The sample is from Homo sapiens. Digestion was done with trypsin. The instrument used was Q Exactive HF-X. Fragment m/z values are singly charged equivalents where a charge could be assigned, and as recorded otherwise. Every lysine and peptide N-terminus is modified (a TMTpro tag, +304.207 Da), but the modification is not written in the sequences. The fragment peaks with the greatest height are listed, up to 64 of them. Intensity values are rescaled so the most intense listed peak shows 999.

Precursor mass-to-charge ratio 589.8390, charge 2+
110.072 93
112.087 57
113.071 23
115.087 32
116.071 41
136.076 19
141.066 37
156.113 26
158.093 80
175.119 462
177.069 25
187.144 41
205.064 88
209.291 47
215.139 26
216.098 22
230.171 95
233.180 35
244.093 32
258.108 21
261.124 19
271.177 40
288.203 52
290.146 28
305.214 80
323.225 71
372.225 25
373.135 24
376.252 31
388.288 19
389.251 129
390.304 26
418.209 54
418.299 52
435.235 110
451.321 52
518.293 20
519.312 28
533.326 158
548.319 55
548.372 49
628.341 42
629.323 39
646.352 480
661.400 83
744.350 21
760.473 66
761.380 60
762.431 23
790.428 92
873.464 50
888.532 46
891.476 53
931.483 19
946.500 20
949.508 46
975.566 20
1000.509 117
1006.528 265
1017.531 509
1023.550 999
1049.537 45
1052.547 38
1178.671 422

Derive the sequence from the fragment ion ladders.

Precursor m/z 589.8390 at 2+ works out to 1177.663 Da neutral mass.

y ions, from the C-terminus, starting at water plus a proton (19.018):
y1 175.119: +156.101 = R
y2 288.203: +113.084 = L/I
y3 389.251: +101.048 = T
y4 518.293: +129.042 = E
y5 646.352: +128.059 = Q
y6 761.380: +115.028 = D
Gap between the last y ion and the whole peptide (MH+): 417.29 = L/I with the terminal +304.21

Take a proton (1.007) as the start and read the b series from the N-terminus:
b1 418.299: +417.292 = L/I with the terminal +304.21
b2 533.326: +115.027 = D
b4 790.428: +257.102 = a gap that fits A + W, or E + Q (order open)
b5 891.476: +101.048 = T
Subtract the last b ion from the whole peptide (MH+, less water): 269.18 = a gap that fits L/I + R (order open)

matched_peptide = LDQETLR; calculated_mass = 1177.663 Da. Telling L from I takes more than these masses.

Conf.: 99%
Peaks accounted for:
Imm-R-NH3	112.087
y1-NH3	158.093
y1	175.119
y2-NH3	271.177
y2	288.203
intact tag	305.214
y3-NH3	372.225
internal DQE	373.135
y3	389.251
a1	390.304
b1	418.299
y4	518.293
b2	533.326
y5-H2O	628.341
y5-NH3	629.323
y5	646.352
y6-NH3	744.350
y6	761.380
a4	762.431
b4	790.428
b5-H2O	873.464
b5	891.476
prec	1178.671